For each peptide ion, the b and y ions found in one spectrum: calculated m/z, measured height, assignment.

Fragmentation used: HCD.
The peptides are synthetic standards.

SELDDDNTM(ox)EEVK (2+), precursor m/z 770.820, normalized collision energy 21
147.113 | 20 "y1"
217.082 | 64 "b2"
246.181 | 12 "y2"
330.166 | 27 "b3"
375.224 | 9 "y3"
445.193 | 20 "b4"
504.266 | 12 "y4"
560.220 | 10 "b5"
606.240 | 2 "y10^2"
651.302 | 9 "y5"
662.782 | 100 "y11^2"
675.247 | 8 "b6"
727.304 | 5 "y12^2"
752.349 | 13 "y6"
789.290 | 4 "b7"
866.392 | 14 "y7"
890.337 | 3 "b8"
981.419 | 20 "y8"
1037.373 | 3 "b9"
1096.446 | 32 "y9"
1166.415 | 3 "b10"
1211.473 | 61 "y10"
1295.458 | 5 "b11"
1324.557 | 25 "y11"
1394.526 | 9 "b12"

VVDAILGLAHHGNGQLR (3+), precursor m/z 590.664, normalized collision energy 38
175.119 | 28 "y1"
199.144 | 32 "b2"
288.203 | 4 "y2"
314.171 | 40 "b3"
385.208 | 20 "b4"
391.207 | 29 "y7^2"
416.262 | 2 "y3"
459.736 | 27 "y8^2"
473.283 | 6 "y4"
495.255 | 15 "y9^2"
498.292 | 3 "b5"
551.797 | 7 "y10^2"
580.308 | 40 "y11^2"
587.326 | 10 "y5"
636.850 | 46 "y12^2"
644.347 | 85 "y6"
693.392 | 12 "y13^2"
728.910 | 8 "y14^2"
781.406 | 100 "y7"
786.424 | 18 "y15^2"
835.958 | 3 "y16^2"
918.465 | 47 "y8"
989.502 | 39 "y9"
1102.586 | 8 "y10"
1159.608 | 39 "y11"
1272.692 | 17 "y12"

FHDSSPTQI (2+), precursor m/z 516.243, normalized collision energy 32
132.102 | 30 "y1"
260.160 | 12 "y2"
285.135 | 43 "b2"
336.143 | 13 "b6^2"
361.208 | 2 "y3"
386.667 | 13 "b7^2"
400.162 | 19 "b3"
458.261 | 5 "y4"
487.194 | 10 "b4"
574.226 | 100 "b5"
671.278 | 4 "b6"
772.326 | 20 "b7"
900.385 | 20 "b8"

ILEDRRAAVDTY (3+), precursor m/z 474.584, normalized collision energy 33
182.081 | 23 "y1"
227.175 | 2 "b2"
283.129 | 3 "y2"
392.227 | 1 "b6^2"
463.264 | 4 "b8^2"
512.799 | 4 "b9^2"
570.312 | 100 "b10^2"
598.289 | 3 "y10^2"
620.836 | 11 "b11^2"
654.831 | 5 "y11^2"

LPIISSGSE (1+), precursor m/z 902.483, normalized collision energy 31
211.144 | 65 "b2"
235.092 | 6 "y2"
292.114 | 4 "y3"
324.228 | 100 "b3"
379.146 | 7 "y4"
437.312 | 36 "b4"
466.178 | 10 "y5"
524.344 | 17 "b5"
579.262 | 15 "y6"
611.376 | 4 "b6"
668.398 | 4 "b7"
789.399 | 12 "y8"